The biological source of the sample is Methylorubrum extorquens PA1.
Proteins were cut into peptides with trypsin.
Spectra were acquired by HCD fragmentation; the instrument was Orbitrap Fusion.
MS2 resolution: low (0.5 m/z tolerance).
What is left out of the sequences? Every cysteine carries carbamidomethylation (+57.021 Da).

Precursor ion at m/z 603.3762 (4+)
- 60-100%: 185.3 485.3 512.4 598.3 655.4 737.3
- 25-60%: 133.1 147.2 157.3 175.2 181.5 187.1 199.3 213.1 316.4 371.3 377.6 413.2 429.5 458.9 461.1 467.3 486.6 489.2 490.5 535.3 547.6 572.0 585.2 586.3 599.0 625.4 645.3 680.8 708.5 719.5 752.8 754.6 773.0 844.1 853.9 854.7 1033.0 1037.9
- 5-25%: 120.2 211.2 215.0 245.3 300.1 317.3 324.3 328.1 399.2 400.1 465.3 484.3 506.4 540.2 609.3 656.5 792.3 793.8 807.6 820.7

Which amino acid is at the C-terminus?
K, lysine.

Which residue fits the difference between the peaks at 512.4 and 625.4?
The distance between the peaks is 113.0, which fits the residue mass of leucine or isoleucine (L/I), 113.1.

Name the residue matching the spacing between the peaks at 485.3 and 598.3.
The observed gap, 113.0, agrees with the residue mass of leucine or isoleucine (L/I), 113.1.

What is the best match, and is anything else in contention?
IVDLALVTILAGGHGLLVGLPGLAK
Probability correct: 99%
Not ruled out: nothing close

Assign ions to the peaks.
y1 +K = 147.2; y5 = 485.3; y6 +L = 598.3; y7 +G = 655.4; y8 +V = 754.6; y11 +GLL = 1037.9; y14++ +GGH = 645.3; y15++ +A = 680.8; y16++ +L = 737.3; y17++ +I = 793.8; y18++ +T = 844.1; b2 +IV = 213.1; b3 +D = 328.1; b5 +LA = 512.4; b6 +L = 625.4; b16++ = 773.0; y5-H2O = 467.3; b8-H2O = 807.6; a2 = 185.3; a5 = 484.3; a3 or y6++ = 300.1; parent-H2O++++ = 599.0; y7 iso1 = 656.5

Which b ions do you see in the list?
b2, b3, b5, b6 and b16.